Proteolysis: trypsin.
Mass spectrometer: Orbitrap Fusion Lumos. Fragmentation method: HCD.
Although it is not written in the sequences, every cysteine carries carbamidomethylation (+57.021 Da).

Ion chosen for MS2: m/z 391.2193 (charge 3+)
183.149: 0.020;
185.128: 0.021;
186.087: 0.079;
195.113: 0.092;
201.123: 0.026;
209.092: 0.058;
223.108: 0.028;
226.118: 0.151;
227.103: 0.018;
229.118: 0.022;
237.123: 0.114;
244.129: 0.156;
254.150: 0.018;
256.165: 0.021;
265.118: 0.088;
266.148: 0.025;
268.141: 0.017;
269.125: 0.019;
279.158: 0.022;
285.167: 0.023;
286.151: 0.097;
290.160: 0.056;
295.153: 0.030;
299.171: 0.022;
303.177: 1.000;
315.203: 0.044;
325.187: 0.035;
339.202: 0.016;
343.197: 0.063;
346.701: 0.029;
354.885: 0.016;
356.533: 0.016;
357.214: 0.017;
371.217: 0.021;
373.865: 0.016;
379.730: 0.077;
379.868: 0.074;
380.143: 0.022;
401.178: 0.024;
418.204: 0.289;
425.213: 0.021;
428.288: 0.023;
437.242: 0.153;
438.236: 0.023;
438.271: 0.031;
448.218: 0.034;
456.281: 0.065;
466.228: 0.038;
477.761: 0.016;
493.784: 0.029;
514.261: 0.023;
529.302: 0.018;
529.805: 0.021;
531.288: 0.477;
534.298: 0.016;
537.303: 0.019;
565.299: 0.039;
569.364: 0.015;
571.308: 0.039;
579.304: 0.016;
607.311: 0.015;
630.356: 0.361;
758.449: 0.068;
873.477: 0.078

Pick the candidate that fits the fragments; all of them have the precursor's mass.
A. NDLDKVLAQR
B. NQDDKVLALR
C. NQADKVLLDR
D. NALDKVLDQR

D = NALDKVLDQR. Matched ions (b and y): 2 for A, 1 for B, 1 for C and 13 for D.

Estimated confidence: high, 99%
Annotated peaks: y2+ (303.177); y3+ (418.204); y4+ (531.288); y4++ (266.148); y5+ (630.356); y6+ (758.449); y6++ (379.730); y7+ (873.477); y7++ (437.242); y8++ (493.784); y9++ (529.302); b2+ (186.087); b3+ (299.171); y2-H2O+ (285.167); y2-NH3+ (286.151); y3-NH3+ (401.178); y4-NH3+ (514.261); y6-NH3++ (371.217); AL internal (185.128); LD-CO internal (201.123); LD internal (229.118); DK internal (244.129); DKV internal (343.197); LDK internal (357.214); LDKV internal (456.281); y9++ iso1 (529.805)